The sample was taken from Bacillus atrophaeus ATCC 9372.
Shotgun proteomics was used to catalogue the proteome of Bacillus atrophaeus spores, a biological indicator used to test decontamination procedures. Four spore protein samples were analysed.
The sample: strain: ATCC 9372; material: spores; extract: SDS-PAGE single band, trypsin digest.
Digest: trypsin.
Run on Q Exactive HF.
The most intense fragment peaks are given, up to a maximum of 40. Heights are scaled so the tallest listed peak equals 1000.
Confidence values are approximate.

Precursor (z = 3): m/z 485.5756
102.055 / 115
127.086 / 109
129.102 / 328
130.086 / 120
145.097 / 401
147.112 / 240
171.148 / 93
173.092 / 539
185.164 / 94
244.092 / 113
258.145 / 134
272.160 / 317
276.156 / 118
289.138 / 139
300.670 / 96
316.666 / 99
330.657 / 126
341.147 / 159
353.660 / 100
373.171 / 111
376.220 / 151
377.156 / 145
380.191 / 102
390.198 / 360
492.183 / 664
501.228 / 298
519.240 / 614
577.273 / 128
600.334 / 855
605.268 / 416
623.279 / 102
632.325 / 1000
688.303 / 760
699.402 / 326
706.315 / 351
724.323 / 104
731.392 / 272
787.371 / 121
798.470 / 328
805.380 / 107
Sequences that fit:
1. EAGHDLTVIENEK (confidence 0.99)
Formula: C61H99N17O24
Intensity explained: 60%
Backbone bonds with an ion: 7 of 12
Organism: Bacillus atrophaeus
Observed mass: 1453.705 Da
What each peak is:
* 102.06 = a1
* 129.10 = y1-H2O
* 130.09 = y1-NH3
* 147.11 = y1
* 173.09 = a2
* 244.09 = internal EN
* 258.15 = y2-H2O
* 276.16 = y2
* 316.67 = y5++
* 353.66 = b7-H2O++
* 373.17 = y3-NH3
* 377.16 = b4-H2O
* 390.20 = y3
* 492.18 = b5-H2O
* 501.23 = y4-H2O
* 519.24 = y4
* 605.27 = b6-H2O
* 623.28 = b6
* 632.33 = y5
* 706.32 = b7-H2O
* 724.32 = b7
* 731.39 = y6
* 805.38 = b8-H2O
Apparently also in the isolation window: TAVVPDQIK/2 at m/z 485.78, with b3 272.16, y5 600.33, y6 699.40, y7 798.47